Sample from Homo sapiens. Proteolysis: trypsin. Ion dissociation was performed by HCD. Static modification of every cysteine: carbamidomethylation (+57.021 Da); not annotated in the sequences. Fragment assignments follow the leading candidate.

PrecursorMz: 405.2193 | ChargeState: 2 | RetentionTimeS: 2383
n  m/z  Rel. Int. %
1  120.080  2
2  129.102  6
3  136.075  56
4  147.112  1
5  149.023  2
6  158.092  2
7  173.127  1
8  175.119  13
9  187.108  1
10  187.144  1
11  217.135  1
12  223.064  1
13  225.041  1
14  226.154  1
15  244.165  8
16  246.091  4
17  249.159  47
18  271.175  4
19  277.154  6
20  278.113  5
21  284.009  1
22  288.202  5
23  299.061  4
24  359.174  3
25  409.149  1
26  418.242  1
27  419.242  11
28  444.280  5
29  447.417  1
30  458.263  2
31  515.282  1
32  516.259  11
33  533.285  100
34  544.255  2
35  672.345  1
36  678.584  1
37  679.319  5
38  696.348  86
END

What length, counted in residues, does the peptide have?
6 amino acid residues.

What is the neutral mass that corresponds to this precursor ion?
808.424 Da, i.e. (m/z − 1.00728) × 2.

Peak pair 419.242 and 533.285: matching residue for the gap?
Here the gap is 114.043, a match for asparagine (N) with its residue mass of 114.043.

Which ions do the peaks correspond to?
ion	m/z
Y immonium	136.075
y1-NH3	158.092
y1	175.119
internal NM	246.091
a2	249.159
y2-NH3	271.175
b2	277.154
internal YN	278.113
y2	288.202
internal NML	359.174
y3	419.242
y4-NH3	516.259
y4	533.285
y5-NH3	679.319
y5	696.348

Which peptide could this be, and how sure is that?
IYNMLR (0.99)

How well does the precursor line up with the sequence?
The theoretical value, m/z 405.2205, yields a relative error of -3.1 ppm.

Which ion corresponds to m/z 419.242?
At m/z 419.242 the ion is y3, which denotes the last 3 residues (MLR), charge 1+.

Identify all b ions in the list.
b2.